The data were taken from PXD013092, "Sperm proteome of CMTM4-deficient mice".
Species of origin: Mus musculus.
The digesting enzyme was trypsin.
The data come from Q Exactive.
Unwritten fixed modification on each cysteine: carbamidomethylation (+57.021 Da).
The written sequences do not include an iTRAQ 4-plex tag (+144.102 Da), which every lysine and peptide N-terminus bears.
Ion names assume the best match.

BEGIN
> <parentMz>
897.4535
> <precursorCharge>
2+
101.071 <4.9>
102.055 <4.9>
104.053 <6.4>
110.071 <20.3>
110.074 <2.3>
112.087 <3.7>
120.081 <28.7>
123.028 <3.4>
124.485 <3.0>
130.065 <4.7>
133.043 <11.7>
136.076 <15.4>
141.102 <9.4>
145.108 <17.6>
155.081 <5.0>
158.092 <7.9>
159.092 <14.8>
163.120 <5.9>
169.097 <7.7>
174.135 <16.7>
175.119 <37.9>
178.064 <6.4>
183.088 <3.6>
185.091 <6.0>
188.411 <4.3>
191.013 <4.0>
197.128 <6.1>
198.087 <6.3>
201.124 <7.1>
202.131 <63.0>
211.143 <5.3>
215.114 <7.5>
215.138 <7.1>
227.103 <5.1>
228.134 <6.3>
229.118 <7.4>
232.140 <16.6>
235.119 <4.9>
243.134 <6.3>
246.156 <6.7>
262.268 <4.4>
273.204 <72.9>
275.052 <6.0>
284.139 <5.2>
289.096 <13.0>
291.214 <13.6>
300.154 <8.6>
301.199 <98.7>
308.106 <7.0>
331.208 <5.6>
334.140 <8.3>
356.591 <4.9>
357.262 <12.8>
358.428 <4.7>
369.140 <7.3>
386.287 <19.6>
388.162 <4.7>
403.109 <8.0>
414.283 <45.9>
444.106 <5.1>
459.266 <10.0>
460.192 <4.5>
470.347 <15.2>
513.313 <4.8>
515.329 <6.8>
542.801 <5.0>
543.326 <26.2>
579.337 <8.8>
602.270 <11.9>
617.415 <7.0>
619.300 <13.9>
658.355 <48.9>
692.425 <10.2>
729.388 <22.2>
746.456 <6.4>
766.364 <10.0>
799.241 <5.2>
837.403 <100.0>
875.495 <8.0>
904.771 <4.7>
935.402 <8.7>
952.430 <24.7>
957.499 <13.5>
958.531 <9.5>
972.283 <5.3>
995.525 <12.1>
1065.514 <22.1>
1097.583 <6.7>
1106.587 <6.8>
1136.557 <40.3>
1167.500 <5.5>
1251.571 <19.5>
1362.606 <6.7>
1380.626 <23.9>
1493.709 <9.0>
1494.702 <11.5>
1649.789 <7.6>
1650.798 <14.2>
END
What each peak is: 175.119 (y1) | 232.140 (y2) | 331.208 (y3) | 459.266 (y4) | 619.300 (y5) | 766.364 (y6) | 837.403 (y7) | 952.430 (y8) | 1065.514 (y9) | 1136.557 (y10) | 1251.571 (y11) | 1380.626 (y12) | 1493.709 (y13) | 202.131 (b1) | 301.199 (b2) | 414.283 (b3) | 543.326 (b4) | 658.355 (b5) | 729.388 (b6) | 957.499 (b8) | 158.092 (y1-NH3) | 215.114 (y2-NH3) | 602.270 (y5-NH3) | 935.402 (y8-NH3) | 1362.606 (y12-H2O) | 174.135 (a1) | 273.204 (a2) | 386.287 (a3) | 515.329 (a4) | 201.124 (LD-CO internal) | 215.138 (LE-CO internal) | 228.134 (QV internal) | 229.118 (LD internal) | 243.134 (LE internal) | 289.096 (CQ internal) | 300.154 (DAL internal) | 308.106 (FC internal) | 334.140 (DAF internal) | 388.162 (CQV internal) | 101.071 (immonium Q) | 102.055 (immonium E) | 112.087 (immonium R-NH3) | 120.081 (immonium F) | 133.043 (immonium C(cam)) | 145.108 (cleaved tag) | 1494.702 (y13 13C)
Best hit: GVLEDALDAFCQVGR
ID confidence: 99%
Other contenders: none close
Modified residues: only the fixed ones | Calculated mass: 1792.8900 Da | Precursor mass error: +1.4 ppm | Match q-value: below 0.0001 | From protein: Solute carrier family 35 member F6 (Slc35f6, Q8VE96) | Taxon: Mus musculus | Observed mass: 1792.892 Da | Order taken from the database: none